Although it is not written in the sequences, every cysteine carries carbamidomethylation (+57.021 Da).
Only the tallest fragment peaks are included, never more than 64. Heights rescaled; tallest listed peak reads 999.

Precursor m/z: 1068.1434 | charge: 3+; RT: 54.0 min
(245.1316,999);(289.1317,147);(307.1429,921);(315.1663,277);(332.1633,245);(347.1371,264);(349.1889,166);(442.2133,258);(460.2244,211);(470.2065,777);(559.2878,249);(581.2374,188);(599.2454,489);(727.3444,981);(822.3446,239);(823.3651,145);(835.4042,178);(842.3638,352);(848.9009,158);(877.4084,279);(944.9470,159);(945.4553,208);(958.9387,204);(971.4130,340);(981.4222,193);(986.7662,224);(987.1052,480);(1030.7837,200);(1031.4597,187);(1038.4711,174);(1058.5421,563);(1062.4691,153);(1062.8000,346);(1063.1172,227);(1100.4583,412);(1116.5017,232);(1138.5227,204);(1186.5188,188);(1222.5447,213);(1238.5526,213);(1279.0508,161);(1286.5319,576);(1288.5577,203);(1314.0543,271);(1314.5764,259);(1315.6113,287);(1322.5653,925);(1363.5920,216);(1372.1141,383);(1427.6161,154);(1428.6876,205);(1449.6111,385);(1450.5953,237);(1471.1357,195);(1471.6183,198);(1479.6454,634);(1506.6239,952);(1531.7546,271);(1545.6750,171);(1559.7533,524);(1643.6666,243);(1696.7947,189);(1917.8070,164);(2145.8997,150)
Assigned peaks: y2 +CK at 307.14 | y3 +Y at 470.21 | y4 +E at 599.25 | y5 +K at 727.34 | y6 +D at 842.36 | y7 +E at 971.41 | y8 +E at 1100.46 | y9 +W at 1286.53 | y10 +Y at 1449.61 | y11 +G at 1506.62 | y12 +H at 1643.67 | y12^2 at 822.34 | y18^2 at 1186.52 | y20^2 +NA at 1279.05 | y21^2 +S at 1322.57 | y22^2 +V at 1372.11 | y24^2 +SQ at 1479.65 | y24^3 at 986.77 | b2 +LM at 245.13 | b3 +S at 332.16 | b4 +Q at 460.22 | b5 +V at 559.29 | b10 at 1058.54 | b13 +PWS at 1428.69 | b14 +M at 1559.75 | b15 +H at 1696.79 | b15^2 at 848.90 | b16^2 +G at 877.41 | b17^2 +Y at 958.94 | b19^2 +WE at 1116.50 | b21^2 +ED at 1238.55 | y2-H2O at 289.13 | y4-H2O at 581.24 | y21-NH3^2 at 1314.05 | y22-NH3^2 at 1363.59 | y23-NH3^2 at 1427.62 | y24-NH3^2 at 1471.14 | b4-H2O at 442.21 | a14 at 1531.75 | precursor-NH3^3 at 1062.47 | internal SQV at 315.17 | internal MSQ at 347.14 | y24^3 13C at 987.11 | precursor-NH3^3 13C at 1062.80
Sequence: LMSQVSNAARPWSMHGYWEEDKEYCK
Posterior probability: 0.99
Calculated monoisotopic mass: 3201.4107 Da
Matched intensity: 81%
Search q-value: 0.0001
Precursor neutral mass: 3201.408 Da

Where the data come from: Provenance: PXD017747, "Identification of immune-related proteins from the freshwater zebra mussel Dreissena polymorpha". Sampled organism(s): Dreissena polymorpha. The digest was prepared with trypsin. Analysis was carried out on Q Exactive HF.